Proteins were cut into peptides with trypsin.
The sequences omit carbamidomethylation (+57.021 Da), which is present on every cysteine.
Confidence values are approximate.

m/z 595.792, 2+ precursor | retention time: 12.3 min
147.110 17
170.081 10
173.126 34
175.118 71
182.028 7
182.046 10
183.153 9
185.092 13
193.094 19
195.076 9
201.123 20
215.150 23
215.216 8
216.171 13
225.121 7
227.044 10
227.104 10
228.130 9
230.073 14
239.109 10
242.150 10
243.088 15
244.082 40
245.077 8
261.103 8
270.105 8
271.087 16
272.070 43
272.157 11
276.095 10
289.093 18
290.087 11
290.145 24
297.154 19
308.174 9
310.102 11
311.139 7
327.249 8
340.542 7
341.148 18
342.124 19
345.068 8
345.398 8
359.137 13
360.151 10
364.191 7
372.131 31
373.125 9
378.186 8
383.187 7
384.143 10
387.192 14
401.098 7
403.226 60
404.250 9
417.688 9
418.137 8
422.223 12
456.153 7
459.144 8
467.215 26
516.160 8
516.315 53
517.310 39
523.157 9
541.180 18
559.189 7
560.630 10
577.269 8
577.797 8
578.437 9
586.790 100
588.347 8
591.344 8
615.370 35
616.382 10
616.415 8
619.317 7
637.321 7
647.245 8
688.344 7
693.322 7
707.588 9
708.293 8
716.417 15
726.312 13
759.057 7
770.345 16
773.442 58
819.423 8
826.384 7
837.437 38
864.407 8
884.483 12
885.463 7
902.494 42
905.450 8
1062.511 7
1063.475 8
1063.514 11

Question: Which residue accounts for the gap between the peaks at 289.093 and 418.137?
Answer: Gap: 129.044 | Match: glutamate (E) | Residue mass: 129.043

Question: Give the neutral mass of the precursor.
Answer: Using (m/z − 1.00728) × 2, the mass is 1189.569 Da.

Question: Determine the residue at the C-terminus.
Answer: Arginine (R)

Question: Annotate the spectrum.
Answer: y1 175.118, a2 261.103, b2-H2O 271.087, b2-NH3 272.070, b2 289.093, y2 290.145, y3 403.226, b3 418.137, y4 516.315, b5-NH3 559.189, parent-H2O++ 586.790, y5 615.370, y6 716.417, b7-H2O 770.345, y7 773.442, y8-H2O 884.483, y8-NH3 885.463, y8 902.494, y9 1062.511

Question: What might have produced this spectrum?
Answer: QCEGTVILDR
Probability: 99%

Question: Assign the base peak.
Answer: The signal at m/z 586.790 corresponds to parent-H2O++, namely the whole peptide after loss of water.

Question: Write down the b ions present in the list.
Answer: b2 and b3.

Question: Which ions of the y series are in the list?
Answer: y1, y2, y3, y4, y5, y6, y7, y8 and y9.